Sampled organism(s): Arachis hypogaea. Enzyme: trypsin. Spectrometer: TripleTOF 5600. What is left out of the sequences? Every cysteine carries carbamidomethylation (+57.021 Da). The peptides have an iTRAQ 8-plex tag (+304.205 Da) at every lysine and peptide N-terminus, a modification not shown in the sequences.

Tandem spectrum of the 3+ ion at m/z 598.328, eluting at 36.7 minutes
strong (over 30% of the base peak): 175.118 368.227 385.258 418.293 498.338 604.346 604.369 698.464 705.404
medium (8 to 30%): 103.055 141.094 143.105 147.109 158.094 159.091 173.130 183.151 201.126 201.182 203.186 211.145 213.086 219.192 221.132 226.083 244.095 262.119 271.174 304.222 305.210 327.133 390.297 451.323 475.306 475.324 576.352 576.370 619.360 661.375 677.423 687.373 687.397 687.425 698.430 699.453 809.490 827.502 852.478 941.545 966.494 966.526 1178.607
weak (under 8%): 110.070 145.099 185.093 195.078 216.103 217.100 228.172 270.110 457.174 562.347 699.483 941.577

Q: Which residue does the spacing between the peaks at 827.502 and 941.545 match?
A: The step is 114.043; asparagine (N) has residue mass 114.043 and matches it.

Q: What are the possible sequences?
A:
- LGETFNETVIPLR (99%)

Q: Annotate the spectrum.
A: 158.094 (y1-NH3), 173.130 (internal-TV-CO), 175.118 (y1), 183.151 (internal-IP-CO), 201.126 (internal-TV), 211.145 (internal-IP), 226.083 (internal-NE-H2O), 244.095 (internal-NE), 262.119 (internal-FN), 271.174 (y2-NH3), 368.227 (y3-NH3), 385.258 (y3), 390.297 (a1), 418.293 (b1), 475.324 (b2), 498.338 (y4), 576.370 (a3), 604.369 (b3), 687.397 (b4-H2O), 698.464 (y6), 705.404 (b4), 809.490 (y7-H2O), 827.502 (y7), 852.478 (b5), 941.545 (y8), 966.526 (b6), 1178.607 (b8-H2O)

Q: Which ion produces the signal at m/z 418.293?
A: The identity of the m/z 418.293 peak is b1: the first residue (L), charge 1+.

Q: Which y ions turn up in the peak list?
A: y1, y3, y4, y6, y7 and y8.